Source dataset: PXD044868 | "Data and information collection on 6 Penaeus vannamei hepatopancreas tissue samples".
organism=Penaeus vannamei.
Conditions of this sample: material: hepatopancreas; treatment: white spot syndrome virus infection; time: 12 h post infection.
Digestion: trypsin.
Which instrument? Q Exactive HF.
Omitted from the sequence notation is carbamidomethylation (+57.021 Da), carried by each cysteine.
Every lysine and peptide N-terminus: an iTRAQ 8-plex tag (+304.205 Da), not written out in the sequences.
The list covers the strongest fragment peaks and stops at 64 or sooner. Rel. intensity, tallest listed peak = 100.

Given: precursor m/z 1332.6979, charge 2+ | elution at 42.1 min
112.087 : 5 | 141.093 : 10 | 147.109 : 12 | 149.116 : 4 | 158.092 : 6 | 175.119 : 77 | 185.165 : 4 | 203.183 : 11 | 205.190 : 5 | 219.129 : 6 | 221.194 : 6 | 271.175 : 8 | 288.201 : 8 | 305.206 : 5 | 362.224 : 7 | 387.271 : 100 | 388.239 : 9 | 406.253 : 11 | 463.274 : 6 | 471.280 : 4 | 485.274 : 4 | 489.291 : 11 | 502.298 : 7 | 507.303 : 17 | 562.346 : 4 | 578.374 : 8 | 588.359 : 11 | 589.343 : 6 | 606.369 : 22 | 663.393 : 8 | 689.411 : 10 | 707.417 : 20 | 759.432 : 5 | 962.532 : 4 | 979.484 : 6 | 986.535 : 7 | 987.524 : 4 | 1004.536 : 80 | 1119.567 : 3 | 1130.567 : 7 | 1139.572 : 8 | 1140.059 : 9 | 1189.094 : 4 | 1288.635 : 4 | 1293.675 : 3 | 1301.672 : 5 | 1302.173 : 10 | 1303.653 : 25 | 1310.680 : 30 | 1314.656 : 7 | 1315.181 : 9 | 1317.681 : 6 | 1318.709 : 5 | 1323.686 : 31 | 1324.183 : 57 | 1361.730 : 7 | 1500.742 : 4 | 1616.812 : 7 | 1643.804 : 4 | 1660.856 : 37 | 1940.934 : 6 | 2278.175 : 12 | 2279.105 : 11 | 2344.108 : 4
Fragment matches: y1 = 175.119; y2 = 288.201; y3 = 387.271; y4 = 502.298; y7 = 759.432; y10 = 1004.536; y11 = 1119.567; y13 = 1303.653; y19++ = 979.484; b1 = 406.253; b2 = 507.303; b3 = 606.369; b4 = 707.417; b7 = 962.532; b10 = 1361.730; b13 = 1660.856; b20++ = 1139.572; b21++ = 1189.094; y1-NH3 = 158.092; y2-NH3 = 271.175; y4-NH3 = 485.274; y10-H2O = 986.535; y10-NH3 = 987.524; y19-NH3 = 1940.934; b2-H2O = 489.291; b3-H2O = 588.359; b4-H2O = 689.411; b13-NH3 = 1643.804; b20-H2O++ = 1130.567; a3 = 578.374; parent-H2O++ = 1323.686; parent-NH3++ = 1324.183; R-NH3 immonium = 112.087
Top candidate: TTVTPTGWGRPSDSASGISDVLR, secure, 99%
Monoisotopic mass: 2663.3822 Da | Precursor mass error: -0.3 ppm | Share of listed intensity explained: 73% | Bond coverage: 13 of 22 | Measured neutral mass: 2663.381 Da | Termini: one end was not made by the enzyme | Residues whose order the peaks leave open: P5-G7, W8-R10, P11-S12, S14-S16, G17-S19